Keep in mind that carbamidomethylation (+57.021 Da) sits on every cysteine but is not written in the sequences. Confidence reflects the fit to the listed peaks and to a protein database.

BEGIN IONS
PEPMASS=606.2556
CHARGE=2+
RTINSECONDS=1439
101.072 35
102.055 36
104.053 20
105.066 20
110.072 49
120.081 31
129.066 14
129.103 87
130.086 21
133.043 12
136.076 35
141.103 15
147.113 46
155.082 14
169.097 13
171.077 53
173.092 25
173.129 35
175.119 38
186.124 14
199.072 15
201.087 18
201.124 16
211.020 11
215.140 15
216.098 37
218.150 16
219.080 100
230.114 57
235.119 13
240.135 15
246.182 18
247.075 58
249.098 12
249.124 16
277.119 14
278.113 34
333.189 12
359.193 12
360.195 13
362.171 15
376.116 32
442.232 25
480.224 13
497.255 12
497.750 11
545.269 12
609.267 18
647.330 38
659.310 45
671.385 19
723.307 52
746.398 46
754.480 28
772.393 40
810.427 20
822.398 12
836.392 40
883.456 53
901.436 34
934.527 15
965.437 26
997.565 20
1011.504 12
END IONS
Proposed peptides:
1. DMELNEM(ox)SAR	high
Mods: oxidation on M7; Formula: C46H78N14O20S2; Monoisotopic mass: 1210.4958 Da; Precursor mass error: +0.7 ppm; Matched intensity: 33%; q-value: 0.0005; Neutral mass: 1210.497 Da; Order taken from the database: D1-M2, S8-A9
Peak assignments:
y1 175.119
y3 333.189
y4 480.224
y5 609.267
y6 723.307
y7 836.392
y8 965.437
b2 247.075
b3 376.116
y5-CH4SO 545.269
y6-CH4SO 659.310
y7-CH4SO 772.393
y8-CH4SO 901.436
a2 219.080
immonium E 102.055
immonium M 104.053

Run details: The material is from Actinia fragacea. The sample was digested using trypsin. Mass spectrometer Q Exactive HF, fragmentation HCD.